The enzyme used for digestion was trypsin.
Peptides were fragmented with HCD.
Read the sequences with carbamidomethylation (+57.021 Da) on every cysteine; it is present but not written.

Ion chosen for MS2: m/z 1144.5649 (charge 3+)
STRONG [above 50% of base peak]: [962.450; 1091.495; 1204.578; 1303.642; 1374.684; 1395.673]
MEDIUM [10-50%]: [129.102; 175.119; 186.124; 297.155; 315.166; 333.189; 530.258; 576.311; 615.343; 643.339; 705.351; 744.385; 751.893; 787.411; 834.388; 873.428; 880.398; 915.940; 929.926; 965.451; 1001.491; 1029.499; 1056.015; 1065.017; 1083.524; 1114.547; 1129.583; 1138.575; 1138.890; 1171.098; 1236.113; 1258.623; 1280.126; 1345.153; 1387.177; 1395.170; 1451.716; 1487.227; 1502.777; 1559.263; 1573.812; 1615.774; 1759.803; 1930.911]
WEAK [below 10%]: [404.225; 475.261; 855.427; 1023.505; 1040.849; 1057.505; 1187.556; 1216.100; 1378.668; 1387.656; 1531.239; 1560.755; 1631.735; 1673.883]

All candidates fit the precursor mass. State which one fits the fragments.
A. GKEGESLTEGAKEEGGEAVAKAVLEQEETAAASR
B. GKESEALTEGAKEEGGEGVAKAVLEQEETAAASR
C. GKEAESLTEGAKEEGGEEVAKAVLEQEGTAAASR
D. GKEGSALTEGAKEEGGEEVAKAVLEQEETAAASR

Answer: D (GKEGSALTEGAKEEGGEEVAKAVLEQEETAAASR).

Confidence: 99%
What each peak is: y1 = 175.119, b2 = 186.124, b3-H2O = 297.155, b3 = 315.166, y3 = 333.189, y4 = 404.225, y5 = 475.261, b6 = 530.258, y6 = 576.311, a7 = 615.343, b7 = 643.339, y7 = 705.351, b8 = 744.385, y14²⁺ = 751.893, y15²⁺ = 787.411, y8 = 834.388, b9-H2O = 855.427, b9 = 873.428, b18²⁺ = 880.398, b19²⁺ = 929.926, y9 = 962.450, b20²⁺ = 965.451, b11 = 1001.491, b21²⁺ = 1029.499, b22-H2O²⁺ = 1056.015, b22²⁺ = 1065.017, y10 = 1091.495, b23²⁺ = 1114.547, b12 = 1129.583, parent-NH3³⁺ = 1138.890, b24²⁺ = 1171.098, y11-NH3 = 1187.556, y11 = 1204.578, y23²⁺ = 1216.100, b13 = 1258.623, y25²⁺ = 1280.126, y12 = 1303.642, y13 = 1374.684, b14 = 1387.656, y27²⁺ = 1395.170, y27²⁺ M+1 = 1395.673, y28²⁺ = 1451.716, y29²⁺ = 1487.227, y14 = 1502.777, y31²⁺ = 1559.263, y15 = 1573.812, b18 = 1759.803